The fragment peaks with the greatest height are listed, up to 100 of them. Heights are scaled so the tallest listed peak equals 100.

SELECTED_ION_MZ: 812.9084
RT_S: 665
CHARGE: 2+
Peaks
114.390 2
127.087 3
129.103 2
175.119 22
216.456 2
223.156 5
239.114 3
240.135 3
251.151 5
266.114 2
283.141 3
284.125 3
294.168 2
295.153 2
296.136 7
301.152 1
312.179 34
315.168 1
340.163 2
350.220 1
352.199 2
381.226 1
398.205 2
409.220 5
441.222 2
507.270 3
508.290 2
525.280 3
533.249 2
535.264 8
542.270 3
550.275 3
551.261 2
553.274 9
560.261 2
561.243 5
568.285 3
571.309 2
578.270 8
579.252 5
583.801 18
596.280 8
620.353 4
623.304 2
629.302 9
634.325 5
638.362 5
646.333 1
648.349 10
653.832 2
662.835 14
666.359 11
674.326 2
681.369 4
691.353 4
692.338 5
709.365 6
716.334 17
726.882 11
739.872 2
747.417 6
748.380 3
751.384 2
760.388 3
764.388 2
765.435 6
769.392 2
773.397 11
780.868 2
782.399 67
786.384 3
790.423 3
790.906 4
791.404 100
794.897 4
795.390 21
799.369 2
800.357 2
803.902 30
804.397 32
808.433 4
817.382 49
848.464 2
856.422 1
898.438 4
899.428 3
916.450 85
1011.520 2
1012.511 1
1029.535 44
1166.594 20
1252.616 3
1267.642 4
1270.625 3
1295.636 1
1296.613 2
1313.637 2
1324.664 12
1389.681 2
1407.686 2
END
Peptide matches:
* EK[Carbamyl]GTHIVTSSTEHR (prob. 75%)
* [Carbamyl]-EKGTHIVTSSTEHR (prob. 15%)
Same sequence; the site is what is uncertain.
Species: Candidatus Nitrospira
Fragment annotation (first sequence):
- 175.119: y(1)
- 223.156: internal-HI-CO
- 239.114: internal-TH
- 251.151: internal-HI
- 283.141: b(2)-H2O
- 284.125: b(2)-NH3
- 294.168: y(2)-H2O
- 295.153: y(2)-NH3
- 296.136: internal-GTH
- 301.152: b(2)
- 312.179: y(2)
- 340.163: b(3)-H2O
- 350.220: internal-HIV
- 352.199: internal-THI
- 409.220: internal-GTHI
- 441.222: y(3)
- 542.270: y(4)
- 568.285: a(5)
- 578.270: b(5)-H2O
- 579.252: b(5)-NH3
- 583.801: y(10)^2
- 596.280: b(5)
- 629.302: y(5)
- 634.325: y(11)^2
- 653.832: y(12)-H2O^2
- 662.835: y(12)^2
- 681.369: a(6)
- 691.353: b(6)-H2O
- 692.338: b(6)-NH3
- 709.365: b(6)
- 716.334: y(6)
- 739.872: y(13)-NH3^2
- 748.380: y(13)^2
- 790.423: b(7)-H2O
- 791.404: b(7)-NH3
- 799.369: y(7)-H2O
- 800.357: y(7)-NH3
- 803.902: prec-H2O^2
- 804.397: prec-NH3^2
- 808.433: b(7)
- 817.382: y(7)
- 898.438: y(8)-H2O
- 899.428: y(8)-NH3
- 916.450: y(8)
- 1011.520: y(9)-H2O
- 1012.511: y(9)-NH3
- 1029.535: y(9)
- 1166.594: y(10)
- 1267.642: y(11)
- 1295.636: b(12)-H2O
- 1296.613: b(12)-NH3
- 1313.637: b(12)
- 1324.664: y(12)

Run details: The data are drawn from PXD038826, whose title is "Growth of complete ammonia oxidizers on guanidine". The sample comes from Candidatus Nitrospira inopinata. Peptides were generated by digestion with trypsin. Acquisition details: instrument Q Exactive HF, fragmentation HCD.